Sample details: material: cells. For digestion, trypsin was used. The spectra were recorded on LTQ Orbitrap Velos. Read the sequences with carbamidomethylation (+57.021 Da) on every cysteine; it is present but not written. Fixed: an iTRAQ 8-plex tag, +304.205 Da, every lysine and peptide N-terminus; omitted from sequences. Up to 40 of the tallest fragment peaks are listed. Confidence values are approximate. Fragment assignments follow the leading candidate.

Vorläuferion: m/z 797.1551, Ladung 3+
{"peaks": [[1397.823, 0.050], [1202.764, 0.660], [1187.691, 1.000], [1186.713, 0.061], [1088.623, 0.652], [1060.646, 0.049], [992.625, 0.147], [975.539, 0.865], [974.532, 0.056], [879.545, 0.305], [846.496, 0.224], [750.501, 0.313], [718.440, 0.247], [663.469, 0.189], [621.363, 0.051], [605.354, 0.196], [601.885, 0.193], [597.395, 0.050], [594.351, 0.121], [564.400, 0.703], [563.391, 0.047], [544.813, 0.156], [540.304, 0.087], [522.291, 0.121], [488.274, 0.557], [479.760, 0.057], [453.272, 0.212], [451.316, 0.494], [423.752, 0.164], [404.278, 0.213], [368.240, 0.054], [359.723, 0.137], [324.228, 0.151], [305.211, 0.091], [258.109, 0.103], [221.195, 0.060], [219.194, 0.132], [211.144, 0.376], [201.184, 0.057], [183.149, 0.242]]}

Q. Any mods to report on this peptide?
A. Yes, modified as follows: deamidation on Q6.

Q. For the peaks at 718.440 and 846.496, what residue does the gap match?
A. The spacing of 128.056 matches glutamine (Q), whose residue mass is 128.059.

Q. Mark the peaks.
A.
183.149,internal-PL-CO
211.144,internal-PL
258.109,internal-QQ(deam)
305.211,cleaved tag
324.228,internal-PLL
404.278,b1
451.316,y1
453.272,internal-PLLE
540.304,internal-PLLES
564.400,y2
601.885,y8²⁺
605.354,b3
663.469,y3
718.440,b4
750.501,y4
846.496,b5
879.545,y5
975.539,b6
992.625,y6
1088.623,b7
1187.691,b8
1202.764,y8
1397.823,b10

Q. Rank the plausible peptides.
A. VSNLQQ(deam)LVPLLESVIK (99%)

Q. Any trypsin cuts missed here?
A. Zero missed sites.

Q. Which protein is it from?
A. Mitochondria-targeted chaperonin (CPN60_1, B7FQ72), residues 251 to 266.